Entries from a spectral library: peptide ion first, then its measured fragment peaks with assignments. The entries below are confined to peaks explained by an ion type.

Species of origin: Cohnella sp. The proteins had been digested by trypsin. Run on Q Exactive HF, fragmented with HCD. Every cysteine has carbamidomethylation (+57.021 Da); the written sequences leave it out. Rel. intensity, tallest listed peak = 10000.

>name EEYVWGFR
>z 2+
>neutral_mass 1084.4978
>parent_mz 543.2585
m/e	intensity	Annotation
102.055	974	a1+
120.081	1732	imm. F
136.076	7715	imm. Y
158.092	205	y1-NH3+
159.092	1636	imm. W
175.119	2285	y1+
231.098	2340	a2+
235.145	1952	YV-CO internal
241.084	1071	b2-H2O+
259.093	2338	b2+
263.141	555	YV internal
305.161	388	y2-NH3+
322.184	387	y2+
362.186	397	y3-NH3+
379.209	4397	y3+
404.146	2072	b3-H2O+
503.215	352	b4-H2O+
548.265	587	y4-NH3+
565.289	10000	y4+
664.357	3235	y5+
827.422	3044	y6+
Confidence: very high

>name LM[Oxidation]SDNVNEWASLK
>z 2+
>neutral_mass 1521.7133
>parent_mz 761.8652
m/e	intensity	Annotation
129.102	1636	y1-H2O+
130.086	2205	y1-NH3+
147.113	3457	y1+
159.091	1137	imm. W
197.128	1764	b2-CH4SO+
201.124	711	SL internal
235.075	628	M[Oxidation]S internal
260.198	784	y2+
261.127	6872	b2+
284.159	608	b3-CH4SO+
347.227	2176	y3+
348.157	1034	b3+
418.269	2908	y4+
463.191	585	b4+
577.232	722	b5+
604.344	2252	y5+
705.317	978	y12++
729.862	2120	precursor-CH4SO++
733.377	1687	y6+
752.865	1230	precursor-H2O++
753.357	1248	precursor-NH3++
847.430	6111	y7+
919.395	736	b8+
946.490	3532	y8+
1060.540	1774	y9+
1175.576	1383	y10+
1244.598	812	y11-H2O+
1245.559	1235	y11-NH3+
1262.603	10000	y11+
Confidence: very high

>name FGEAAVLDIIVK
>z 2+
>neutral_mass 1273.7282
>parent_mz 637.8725
m/e	intensity	Annotation
102.056	1964	imm. E
120.081	10000	imm. F
129.102	1720	y1-H2O+
130.086	1230	y1-NH3+
143.082	450	AA internal
143.119	956	AV-CO internal
147.113	2059	y1+
171.113	614	AV internal
177.102	1887	a2+
187.072	1798	GE internal
201.088	1072	EA internal
201.124	1058	LD-CO internal
205.097	6367	b2+
229.118	615	LD internal
246.182	1572	y2+
258.109	2632	GEA internal
306.146	974	a3+
329.145	1714	GEAA internal
334.139	4509	b3+
342.202	756	LDI internal
359.266	1543	y3+
377.182	644	a4+
405.178	1941	b4+
441.270	1307	VLDI internal
448.218	688	a5+
455.290	694	LDII internal
472.350	1129	y4+
476.213	1653	b5+
587.376	1731	y5+
700.461	5854	y6+
799.531	5327	y7+
870.568	5024	y8+
941.603	3679	y9+
1070.637	807	y10+
1127.669	2438	y11+
Confidence: very high

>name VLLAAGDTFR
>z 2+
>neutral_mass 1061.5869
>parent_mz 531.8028
m/e	intensity	Annotation
120.081	4604	imm. F
129.113	649	imm. R
158.092	626	y1-NH3+
175.120	6532	y1+
185.165	8796	a2+
213.160	10000	b2+
326.241	1501	b3+
423.238	1860	y3+
538.257	801	y4+
595.283	2976	y5+
666.322	7508	y6+
737.359	8645	y7+
850.443	8464	y8+
963.521	777	y9+
Confidence: very high